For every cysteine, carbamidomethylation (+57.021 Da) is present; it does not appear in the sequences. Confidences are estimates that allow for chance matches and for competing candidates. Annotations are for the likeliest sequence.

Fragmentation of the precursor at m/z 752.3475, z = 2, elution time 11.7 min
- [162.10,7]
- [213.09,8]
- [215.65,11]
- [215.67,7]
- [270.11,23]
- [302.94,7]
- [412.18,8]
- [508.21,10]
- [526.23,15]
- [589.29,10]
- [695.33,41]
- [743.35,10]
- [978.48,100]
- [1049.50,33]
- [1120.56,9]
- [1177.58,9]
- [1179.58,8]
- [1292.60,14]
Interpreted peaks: 978.48 y9, 695.33 y14(2+), 1049.50 y10, 526.23 b7, 1292.60 y13, 589.29 y12(2+), 508.21 b7-18, 743.35 parent-18(2+), 1177.58 y12, 1120.56 y11, 213.09 internal PN[+0.9840]
Peptide candidates: {"GGPN[+0.9840]GAAPQRPHAASD": "high, 90%"}
Modifications: deamidation on N4
Chemical formula: C61H94N22O23
Theoretical neutral mass: 1502.6862 Da
Error: -3.8 ppm
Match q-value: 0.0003
Protein's organism: Frankia alni
Neutral mass: 1502.680 Da

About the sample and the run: The material is from Frankia alni ACN14a. The sample: strain: ACN14a. The enzyme used for digestion was trypsin. For these measurements the instrument was Q Exactive.